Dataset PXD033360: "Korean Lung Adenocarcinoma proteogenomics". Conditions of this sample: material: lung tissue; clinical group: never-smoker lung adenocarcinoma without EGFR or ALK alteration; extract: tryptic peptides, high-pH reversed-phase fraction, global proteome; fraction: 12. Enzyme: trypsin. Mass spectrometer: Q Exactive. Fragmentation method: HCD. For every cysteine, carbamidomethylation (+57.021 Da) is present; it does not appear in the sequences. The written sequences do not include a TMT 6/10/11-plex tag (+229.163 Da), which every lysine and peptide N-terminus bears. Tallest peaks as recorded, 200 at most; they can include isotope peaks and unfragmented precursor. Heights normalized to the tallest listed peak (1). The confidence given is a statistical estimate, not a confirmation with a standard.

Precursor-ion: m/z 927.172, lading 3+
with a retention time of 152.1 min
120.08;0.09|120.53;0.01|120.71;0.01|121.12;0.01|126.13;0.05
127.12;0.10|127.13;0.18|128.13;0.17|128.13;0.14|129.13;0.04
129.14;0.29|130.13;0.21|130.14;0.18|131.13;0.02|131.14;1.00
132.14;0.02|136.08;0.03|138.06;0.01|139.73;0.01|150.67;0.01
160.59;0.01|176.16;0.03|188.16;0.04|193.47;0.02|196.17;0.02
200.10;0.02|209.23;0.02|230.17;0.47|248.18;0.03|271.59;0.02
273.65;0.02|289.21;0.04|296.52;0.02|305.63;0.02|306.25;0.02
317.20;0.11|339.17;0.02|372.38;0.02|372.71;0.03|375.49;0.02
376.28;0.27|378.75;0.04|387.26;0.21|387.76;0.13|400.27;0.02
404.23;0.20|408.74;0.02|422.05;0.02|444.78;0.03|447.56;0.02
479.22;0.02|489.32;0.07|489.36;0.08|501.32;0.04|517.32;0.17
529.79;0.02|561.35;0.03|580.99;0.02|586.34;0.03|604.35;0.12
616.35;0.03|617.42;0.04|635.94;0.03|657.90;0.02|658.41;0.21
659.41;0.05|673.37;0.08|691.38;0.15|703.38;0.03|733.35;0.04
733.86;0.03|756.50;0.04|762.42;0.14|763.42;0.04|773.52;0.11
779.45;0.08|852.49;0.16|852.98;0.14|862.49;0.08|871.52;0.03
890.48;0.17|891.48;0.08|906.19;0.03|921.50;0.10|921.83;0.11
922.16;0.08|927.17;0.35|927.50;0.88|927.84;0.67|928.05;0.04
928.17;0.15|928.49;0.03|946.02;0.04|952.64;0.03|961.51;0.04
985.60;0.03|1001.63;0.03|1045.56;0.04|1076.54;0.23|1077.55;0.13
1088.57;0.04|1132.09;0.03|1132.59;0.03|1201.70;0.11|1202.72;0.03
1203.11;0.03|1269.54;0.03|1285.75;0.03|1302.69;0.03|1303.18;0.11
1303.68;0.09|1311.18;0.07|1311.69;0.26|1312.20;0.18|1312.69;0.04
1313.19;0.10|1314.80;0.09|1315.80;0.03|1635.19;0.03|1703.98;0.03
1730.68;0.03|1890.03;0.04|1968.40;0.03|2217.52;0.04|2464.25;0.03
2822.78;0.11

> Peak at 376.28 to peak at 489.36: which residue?
Here the gap is 113.08, a match for leucine or isoleucine (L/I) with its residue mass of 113.08.

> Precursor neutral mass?
2778.494 Da, the result of (m/z minus 1.00728) times 3.

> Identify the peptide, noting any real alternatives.
SSLSSAQADFNQLAELDRQIK
Confidence: 0.99

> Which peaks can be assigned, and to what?
F immonium 120.08
tag reporter 126.13
tag reporter 127.12
tag reporter 127.13
tag reporter 128.13
tag reporter 128.13
tag reporter 129.13
tag reporter 129.14
tag reporter 130.13
tag reporter 130.14
tag reporter 131.13
tag reporter 131.14
tag reporter isotope 132.14
internal-AQ 200.10
tag ion 230.17
a(1) 289.21
b(1) 317.20
y(1) 376.28
y(4)-NH3++ 378.75
y(4)++ 387.26
y(4)++ isotope 387.76
b(2) 404.23
y(5)++ 444.78
a(3) 489.32
y(2) 489.36
y(6)++ 501.32
b(3) 517.32
b(4)-H2O 586.34
b(4) 604.35
y(3) 617.42
y(9)++ 657.90
b(5)-H2O 673.37
b(5) 691.38
y(4)-NH3 756.50
b(6) 762.42
b(6) isotope 763.42
y(4) 773.52
y(12)++ 852.49
a(7) 862.49
y(5)-NH3 871.52
b(7) 890.48
b(7) isotope 891.48
prec-NH3+++ 921.50
prec-NH3+++ isotope 921.83
prec-NH3+++ 2nd isotope 922.16
prec+++ 927.17
prec+++ isotope 927.50
prec+++ 2nd isotope 927.84
prec+++ 3rd isotope 928.17
b(8) 961.51
y(6) 1001.63
b(9) 1076.54
b(9) isotope 1077.55
y(17)++ 1088.57
y(18)++ 1132.09
y(18)++ isotope 1132.59
y(8) 1201.70
y(9) 1314.80
y(9) isotope 1315.80
y(12) 1703.98
y(14) 1890.03

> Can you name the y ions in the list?
y1, y2, y3, y4, y5, y6, y8, y9, y12, y14, y17 and y18.